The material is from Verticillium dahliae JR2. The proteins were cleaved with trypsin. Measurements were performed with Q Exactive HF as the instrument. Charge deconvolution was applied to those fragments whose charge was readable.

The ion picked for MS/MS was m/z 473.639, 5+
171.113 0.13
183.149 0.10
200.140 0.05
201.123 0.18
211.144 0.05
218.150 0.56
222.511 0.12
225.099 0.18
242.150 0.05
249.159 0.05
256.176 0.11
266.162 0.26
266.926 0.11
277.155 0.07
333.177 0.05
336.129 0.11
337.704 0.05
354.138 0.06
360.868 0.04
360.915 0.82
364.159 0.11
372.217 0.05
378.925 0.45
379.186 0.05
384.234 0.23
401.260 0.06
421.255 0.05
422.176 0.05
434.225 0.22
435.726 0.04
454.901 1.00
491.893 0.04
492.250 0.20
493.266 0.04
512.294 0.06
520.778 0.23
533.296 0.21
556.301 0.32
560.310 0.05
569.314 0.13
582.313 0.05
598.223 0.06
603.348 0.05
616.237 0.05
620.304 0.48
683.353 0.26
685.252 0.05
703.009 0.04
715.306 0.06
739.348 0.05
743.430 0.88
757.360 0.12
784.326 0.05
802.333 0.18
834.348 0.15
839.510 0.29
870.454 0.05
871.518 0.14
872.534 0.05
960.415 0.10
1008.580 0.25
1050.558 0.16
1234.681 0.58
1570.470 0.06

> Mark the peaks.
m/z 218.15: y_2 +AK
m/z 333.18: y_3 +D
m/z 434.23: y_4 +T
m/z 533.30: y_5 +V
m/z 743.43: y_7 +PI
m/z 372.22: y_7++
m/z 871.52: y_8 +K
m/z 1008.58: y_9 +H
m/z 569.31: y_10++ +E
m/z 1234.68: y_11 +P
m/z 242.15: b_3 +AAV
m/z 200.14: y_2-H2O
m/z 201.12: y_2-NH3
m/z 560.31: y_10-H2O++
m/z 336.13: int. ESH-H2O
m/z 354.14: int. ESH
m/z 364.16: int. PEH

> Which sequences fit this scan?
AAVESHFDSWPEHKPIVTDAK [0.99]

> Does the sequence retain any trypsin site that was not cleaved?
None were missed.

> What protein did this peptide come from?
Pyrimidine-specific carbamoyl phosphate synthase-aspartate carbamoyl transferase (BJF96_g2383, A0AA44WM57), residues 1623 to 1643 (not unique: other genes encoding it, 1).

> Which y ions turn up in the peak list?
y2, y3, y4, y5, y7, y8, y9, y10 and y11.